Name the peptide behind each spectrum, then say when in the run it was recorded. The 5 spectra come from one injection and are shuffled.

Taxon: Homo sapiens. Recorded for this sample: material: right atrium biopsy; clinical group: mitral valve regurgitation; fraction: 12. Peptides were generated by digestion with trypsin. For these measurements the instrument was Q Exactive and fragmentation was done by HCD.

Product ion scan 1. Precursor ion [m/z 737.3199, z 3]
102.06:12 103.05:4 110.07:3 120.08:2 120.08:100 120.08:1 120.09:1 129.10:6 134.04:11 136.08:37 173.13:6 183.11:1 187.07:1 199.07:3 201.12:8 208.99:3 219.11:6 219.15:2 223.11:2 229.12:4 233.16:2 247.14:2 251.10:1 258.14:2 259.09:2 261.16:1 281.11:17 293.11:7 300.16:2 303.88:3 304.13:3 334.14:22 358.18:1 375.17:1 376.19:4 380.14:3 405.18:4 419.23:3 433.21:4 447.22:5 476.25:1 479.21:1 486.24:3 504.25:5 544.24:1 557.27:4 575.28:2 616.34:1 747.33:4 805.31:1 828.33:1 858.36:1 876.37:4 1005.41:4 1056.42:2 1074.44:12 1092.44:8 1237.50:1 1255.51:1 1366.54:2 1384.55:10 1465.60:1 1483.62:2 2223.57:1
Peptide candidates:
1) TVGM[Oxidation]VAGDEESYEVFADLFD	firm, 99%
Peak identities:
102.06 12 imm. E
103.05 4 n/a
110.07 3 n/a
120.08 2 n/a
120.08 100 imm. F
120.08 1 n/a
120.09 1 n/a
129.10 6 n/a
134.04 11 y1
136.08 37 imm. Y
173.13 6 a2
183.11 1 b2-H2O
187.07 1 int AD
199.07 3 n/a
201.12 8 b2
208.99 3 n/a
219.11 6 int FA
219.15 2 int VF-CO
223.11 2 int SY-CO
229.12 4 int EV
233.16 2 int LF-CO
247.14 2 int VF
251.10 1 int SY
258.14 2 b3
259.09 2 int EE
261.16 1 int LF
281.11 17 y2
293.11 7 int YE
300.16 2 int ADL
303.88 3 n/a
304.13 3 int VGM[Oxidation]
334.14 22 int FAD
358.18 1 n/a
375.17 1 int GM[Oxidation]VA
376.19 4 y3-H2O
380.14 3 int ESY
405.18 4 b4
419.23 3 n/a
433.21 4 int VFAD
447.22 5 int EVFA
476.25 1 a5
479.21 1 int SYEV
486.24 3 b5-H2O
504.25 5 b5
544.24 1 n/a
557.27 4 b6-H2O
575.28 2 b6
616.34 1 n/a
747.33 4 b8
805.31 1 n/a
828.33 1 n/a
858.36 1 b9-H2O
876.37 4 b9
1005.41 4 b10
1056.42 2 n/a
1074.44 12 b11-H2O
1092.44 8 b11
1237.50 1 b12-H2O
1255.51 1 b12
1366.54 2 b13-H2O
1384.55 10 b13
1465.60 1 b14-H2O
1483.62 2 b14
2223.57 1 n/a
Recorded at 58.9 min

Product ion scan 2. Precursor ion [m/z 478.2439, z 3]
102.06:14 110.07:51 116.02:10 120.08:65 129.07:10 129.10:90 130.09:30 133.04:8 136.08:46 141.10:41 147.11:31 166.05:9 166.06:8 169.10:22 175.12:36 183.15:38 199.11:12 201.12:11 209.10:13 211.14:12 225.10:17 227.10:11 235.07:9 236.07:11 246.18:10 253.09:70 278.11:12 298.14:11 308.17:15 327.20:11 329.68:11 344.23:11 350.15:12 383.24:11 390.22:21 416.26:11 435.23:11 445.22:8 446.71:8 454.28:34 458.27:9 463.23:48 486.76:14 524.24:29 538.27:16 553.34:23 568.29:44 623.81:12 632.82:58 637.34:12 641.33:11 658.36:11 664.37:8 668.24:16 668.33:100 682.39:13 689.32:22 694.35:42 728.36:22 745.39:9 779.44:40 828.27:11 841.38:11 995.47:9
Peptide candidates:
1) PAEYNISPETRR	firm, 99%
Peak identities:
102.06 14 imm. E
110.07 51 n/a
116.02 10 n/a
120.08 65 n/a
129.07 10 n/a
129.10 90 n/a
130.09 30 n/a
133.04 8 n/a
136.08 46 imm. Y
141.10 41 a2
147.11 31 n/a
166.05 9 n/a
166.06 8 n/a
169.10 22 b2
175.12 36 y1
183.15 38 n/a
199.11 12 n/a
201.12 11 n/a
209.10 13 n/a
211.14 12 n/a
225.10 17 n/a
227.10 11 n/a
235.07 9 n/a
236.07 11 n/a
246.18 10 n/a
253.09 70 n/a
278.11 12 n/a
298.14 11 b3
308.17 15 n/a
327.20 11 n/a
329.68 11 y5^2+
344.23 11 n/a
350.15 12 n/a
383.24 11 n/a
390.22 21 n/a
416.26 11 n/a
435.23 11 n/a
445.22 8 n/a
446.71 8 n/a
454.28 34 n/a
458.27 9 n/a
463.23 48 n/a
486.76 14 y8^2+
524.24 29 n/a
538.27 16 n/a
553.34 23 n/a
568.29 44 y9^2+
623.81 12 y10-H2O^2+
632.82 58 y10^2+
637.34 12 n/a
641.33 11 y5-NH3
658.36 11 y5
664.37 8 n/a
668.24 16 n/a
668.33 100 y11^2+
682.39 13 n/a
689.32 22 n/a
694.35 42 n/a
728.36 22 y6-NH3
745.39 9 y6
779.44 40 n/a
828.27 11 n/a
841.38 11 n/a
995.47 9 n/a
Recorded at 19.5 min

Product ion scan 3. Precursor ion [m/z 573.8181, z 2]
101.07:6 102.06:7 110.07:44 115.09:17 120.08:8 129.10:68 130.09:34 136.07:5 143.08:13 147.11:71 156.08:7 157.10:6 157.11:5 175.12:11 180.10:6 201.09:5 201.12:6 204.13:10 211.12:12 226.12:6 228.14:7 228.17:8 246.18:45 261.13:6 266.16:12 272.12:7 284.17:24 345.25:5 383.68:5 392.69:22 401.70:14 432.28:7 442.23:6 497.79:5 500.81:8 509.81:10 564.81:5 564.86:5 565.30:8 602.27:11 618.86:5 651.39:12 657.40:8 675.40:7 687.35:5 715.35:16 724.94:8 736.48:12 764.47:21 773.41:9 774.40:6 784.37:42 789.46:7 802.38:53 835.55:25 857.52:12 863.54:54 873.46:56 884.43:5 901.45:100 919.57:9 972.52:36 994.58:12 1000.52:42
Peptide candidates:
1) RC[Carbamidomethyl]PTSLSVVK	firm, 99%
Peak identities:
101.07 6 n/a
102.06 7 n/a
110.07 44 n/a
115.09 17 n/a
120.08 8 n/a
129.10 68 y1-H2O
130.09 34 y1-NH3
136.07 5 n/a
143.08 13 n/a
147.11 71 y1
156.08 7 n/a
157.10 6 n/a
157.11 5 n/a
175.12 11 n/a
180.10 6 n/a
201.09 5 n/a
201.12 6 int SL
204.13 10 n/a
211.12 12 n/a
226.12 6 n/a
228.14 7 n/a
228.17 8 y2-H2O
246.18 45 y2
261.13 6 n/a
266.16 12 n/a
272.12 7 n/a
284.17 24 n/a
345.25 5 y3
383.68 5 n/a
392.69 22 b7-H2O^2+
401.70 14 b7^2+
432.28 7 y4
442.23 6 b8-H2O^2+
497.79 5 n/a
500.81 8 n/a
509.81 10 n/a
564.81 5 precursor-H2O^2+
564.86 5 n/a
565.30 8 precursor-NH3^2+
602.27 11 b5
618.86 5 n/a
651.39 12 n/a
657.40 8 n/a
675.40 7 n/a
687.35 5 a6
715.35 16 b6
724.94 8 n/a
736.48 12 n/a
764.47 21 n/a
773.41 9 n/a
774.40 6 n/a
784.37 42 b7-H2O
789.46 7 n/a
802.38 53 b7
835.55 25 n/a
857.52 12 n/a
863.54 54 n/a
873.46 56 a8
884.43 5 b8-NH3
901.45 100 b8
919.57 9 n/a
972.52 36 a9
994.58 12 n/a
1000.52 42 b9
Recorded at 18.3 min

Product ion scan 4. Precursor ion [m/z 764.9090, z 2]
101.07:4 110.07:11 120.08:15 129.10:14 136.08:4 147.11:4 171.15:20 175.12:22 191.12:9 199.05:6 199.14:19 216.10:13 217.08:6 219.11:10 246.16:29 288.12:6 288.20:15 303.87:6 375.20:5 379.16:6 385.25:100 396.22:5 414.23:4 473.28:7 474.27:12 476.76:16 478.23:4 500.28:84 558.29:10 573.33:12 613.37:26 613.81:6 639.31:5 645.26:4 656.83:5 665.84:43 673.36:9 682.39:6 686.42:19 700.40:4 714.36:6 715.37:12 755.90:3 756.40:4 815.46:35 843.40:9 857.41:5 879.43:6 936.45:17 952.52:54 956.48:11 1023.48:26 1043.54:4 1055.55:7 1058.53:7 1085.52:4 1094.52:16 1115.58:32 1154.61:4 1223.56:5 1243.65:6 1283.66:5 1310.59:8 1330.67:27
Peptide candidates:
1) VVSQYHELVVQ[Deamidated]AR	firm, 99%
Peak identities:
101.07 4 imm. Q
110.07 11 imm. H
120.08 15 n/a
129.10 14 n/a
136.08 4 imm. Y
147.11 4 n/a
171.15 20 a2
175.12 22 y1
191.12 9 n/a
199.05 6 n/a
199.14 19 b2
216.10 13 int SQ
217.08 6 n/a
219.11 10 n/a
246.16 29 y2
288.12 6 n/a
288.20 15 n/a
303.87 6 n/a
375.20 5 y3
379.16 6 int SQY
385.25 100 n/a
396.22 5 b4-H2O
414.23 4 b4
473.28 7 n/a
474.27 12 y4
476.76 16 y8^2+
478.23 4 int VSQY
500.28 84 n/a
558.29 10 y9^2+
573.33 12 y5
613.37 26 n/a
613.81 6 y10-NH3^2+
639.31 5 n/a
645.26 4 n/a
656.83 5 y11-H2O^2+
665.84 43 y11^2+
673.36 9 n/a
682.39 6 n/a
686.42 19 y6
700.40 4 n/a
714.36 6 b6
715.37 12 y12^2+
755.90 3 precursor-H2O^2+
756.40 4 precursor-NH3^2+
815.46 35 y7
843.40 9 b7
857.41 5 n/a
879.43 6 n/a
936.45 17 n/a
952.52 54 y8
956.48 11 b8
1023.48 26 n/a
1043.54 4 n/a
1055.55 7 b9
1058.53 7 n/a
1085.52 4 n/a
1094.52 16 n/a
1115.58 32 y9
1154.61 4 b10
1223.56 5 n/a
1243.65 6 y10
1283.66 5 b11
1310.59 8 n/a
1330.67 27 y11
Recorded at 30.0 min

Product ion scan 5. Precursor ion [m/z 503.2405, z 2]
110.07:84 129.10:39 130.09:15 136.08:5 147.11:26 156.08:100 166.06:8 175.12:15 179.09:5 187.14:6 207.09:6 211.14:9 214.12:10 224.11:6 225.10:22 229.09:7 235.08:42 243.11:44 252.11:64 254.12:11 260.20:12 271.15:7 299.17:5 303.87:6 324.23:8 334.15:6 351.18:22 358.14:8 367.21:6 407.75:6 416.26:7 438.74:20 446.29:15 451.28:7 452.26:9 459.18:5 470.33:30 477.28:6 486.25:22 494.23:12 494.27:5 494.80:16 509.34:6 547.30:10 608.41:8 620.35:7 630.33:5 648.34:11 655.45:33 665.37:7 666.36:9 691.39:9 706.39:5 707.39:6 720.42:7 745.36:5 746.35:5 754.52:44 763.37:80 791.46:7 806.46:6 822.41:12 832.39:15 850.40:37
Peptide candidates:
1) NRLYTN[Deamidated]SH	firm, 99%
Peak identities:
110.07 84 imm. H
129.10 39 n/a
130.09 15 n/a
136.08 5 imm. Y
147.11 26 n/a
156.08 100 y1
166.06 8 n/a
175.12 15 n/a
179.09 5 n/a
187.14 6 n/a
207.09 6 n/a
211.14 9 n/a
214.12 10 n/a
224.11 6 n/a
225.10 22 y2-H2O
229.09 7 n/a
235.08 42 n/a
243.11 44 y2
252.11 64 n/a
254.12 11 b2-NH3
260.20 12 n/a
271.15 7 b2
299.17 5 n/a
303.87 6 n/a
324.23 8 n/a
334.15 6 n/a
351.18 22 n/a
358.14 8 y3
367.21 6 b3-NH3
407.75 6 n/a
416.26 7 n/a
438.74 20 n/a
446.29 15 n/a
451.28 7 n/a
452.26 9 n/a
459.18 5 y4
470.33 30 n/a
477.28 6 n/a
486.25 22 n/a
494.23 12 precursor-H2O^2+
494.27 5 n/a
494.80 16 n/a
509.34 6 n/a
547.30 10 b4
608.41 8 n/a
620.35 7 a5
630.33 5 b5-H2O
648.34 11 b5
655.45 33 n/a
665.37 7 n/a
666.36 9 n/a
691.39 9 n/a
706.39 5 n/a
707.39 6 n/a
720.42 7 n/a
745.36 5 b6-H2O
746.35 5 b6-NH3
754.52 44 n/a
763.37 80 b6
791.46 7 n/a
806.46 6 n/a
822.41 12 a7
832.39 15 b7-H2O
850.40 37 b7
Recorded at 9.2 min